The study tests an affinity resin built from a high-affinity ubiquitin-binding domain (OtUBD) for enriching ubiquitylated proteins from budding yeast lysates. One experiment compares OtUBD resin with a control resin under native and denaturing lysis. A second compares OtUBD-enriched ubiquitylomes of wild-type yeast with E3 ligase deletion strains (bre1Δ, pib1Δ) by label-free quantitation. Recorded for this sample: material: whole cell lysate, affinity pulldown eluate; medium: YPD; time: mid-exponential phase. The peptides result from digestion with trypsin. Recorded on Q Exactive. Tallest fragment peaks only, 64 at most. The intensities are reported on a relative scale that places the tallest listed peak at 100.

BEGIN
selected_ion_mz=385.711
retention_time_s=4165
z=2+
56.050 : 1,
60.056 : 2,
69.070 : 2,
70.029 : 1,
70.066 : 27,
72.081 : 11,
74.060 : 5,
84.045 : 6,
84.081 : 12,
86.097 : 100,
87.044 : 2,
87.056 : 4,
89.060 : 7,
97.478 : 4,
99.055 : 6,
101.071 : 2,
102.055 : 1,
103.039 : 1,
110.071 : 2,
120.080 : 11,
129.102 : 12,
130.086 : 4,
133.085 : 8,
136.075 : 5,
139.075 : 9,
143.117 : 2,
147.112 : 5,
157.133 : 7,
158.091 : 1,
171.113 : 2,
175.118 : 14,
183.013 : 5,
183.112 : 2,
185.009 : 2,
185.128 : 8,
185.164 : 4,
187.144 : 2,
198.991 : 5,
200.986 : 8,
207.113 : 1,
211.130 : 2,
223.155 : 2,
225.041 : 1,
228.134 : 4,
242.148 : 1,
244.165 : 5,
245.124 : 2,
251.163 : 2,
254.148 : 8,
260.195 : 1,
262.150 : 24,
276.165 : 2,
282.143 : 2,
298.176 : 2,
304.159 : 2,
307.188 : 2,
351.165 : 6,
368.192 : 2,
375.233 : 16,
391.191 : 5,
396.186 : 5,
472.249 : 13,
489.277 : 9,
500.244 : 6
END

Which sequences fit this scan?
{"[Gln->pyro-Glu]-QGLNLSR": "99%"}

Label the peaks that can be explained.
84.045 -> a1, 86.097 -> imm(L/I), 87.056 -> imm(N), 101.071 -> imm(Q), 143.117 -> internal GL-CO, 158.091 -> y1-NH3, 171.113 -> internal GL, 175.118 -> y1, 228.134 -> internal LN, 245.124 -> y2-NH3, 254.148 -> a3, 262.150 -> y2, 282.143 -> b3, 368.192 -> a4, 375.233 -> y3, 396.186 -> b4, 472.249 -> y4-NH3, 489.277 -> y4

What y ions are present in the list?
y1, y2, y3 and y4.

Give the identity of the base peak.
m/z 86.097 is imm(L/I): the immonium ion of leucine or isoleucine.

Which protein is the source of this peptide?
Oligopeptide transporter 1 (OPT1, P40897), residues 571 to 577.